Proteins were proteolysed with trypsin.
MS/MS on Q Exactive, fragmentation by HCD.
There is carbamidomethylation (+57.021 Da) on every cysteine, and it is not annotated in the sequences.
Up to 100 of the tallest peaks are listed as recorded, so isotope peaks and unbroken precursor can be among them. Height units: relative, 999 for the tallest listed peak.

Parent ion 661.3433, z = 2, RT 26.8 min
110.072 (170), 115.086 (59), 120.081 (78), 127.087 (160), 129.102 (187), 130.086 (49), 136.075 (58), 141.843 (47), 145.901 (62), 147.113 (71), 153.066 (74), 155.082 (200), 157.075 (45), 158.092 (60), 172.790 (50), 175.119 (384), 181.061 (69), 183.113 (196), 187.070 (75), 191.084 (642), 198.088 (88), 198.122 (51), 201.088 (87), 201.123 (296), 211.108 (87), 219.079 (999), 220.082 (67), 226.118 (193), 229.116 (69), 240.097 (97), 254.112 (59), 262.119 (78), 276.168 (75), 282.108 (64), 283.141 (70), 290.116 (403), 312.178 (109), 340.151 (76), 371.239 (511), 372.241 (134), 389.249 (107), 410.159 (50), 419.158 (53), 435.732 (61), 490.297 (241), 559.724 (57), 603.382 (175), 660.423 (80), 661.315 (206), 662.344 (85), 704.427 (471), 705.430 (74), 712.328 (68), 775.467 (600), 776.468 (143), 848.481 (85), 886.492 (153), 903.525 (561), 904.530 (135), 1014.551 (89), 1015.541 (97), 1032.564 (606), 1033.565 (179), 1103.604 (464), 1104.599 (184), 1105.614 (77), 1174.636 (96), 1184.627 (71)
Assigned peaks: 155.082 = b2-64; 158.092 = y1-17; 175.119 = y1; 191.084 = a2; 201.088 = internal AE; 219.079 = b2; 220.082 = b2 isotope; 226.118 = b3-64; 262.119 = a3; 276.168 = y2; 290.116 = b3; 371.239 = y3-18; 372.241 = y3-18 isotope; 389.249 = y3; 419.158 = b4; 490.297 = y4; 603.382 = y5; 704.427 = y6; 705.430 = y6 isotope; 775.467 = y7; 776.468 = y7 isotope; 886.492 = y8-17; 903.525 = y8; 904.530 = y8 isotope; 1014.551 = y9-18; 1015.541 = y9-17; 1032.564 = y9; 1033.565 = y9 isotope; 1103.604 = y10; 1104.599 = y10 isotope; 1174.636 = y11
Proposed peptide: M[Oxidation]AAEQATLTLTR (very strong)
Molecular formula: C54H96N16O20S | Precursor mass error: +1.0 ppm | Cleavages seen: 11 of 11 | Order taken from the database: none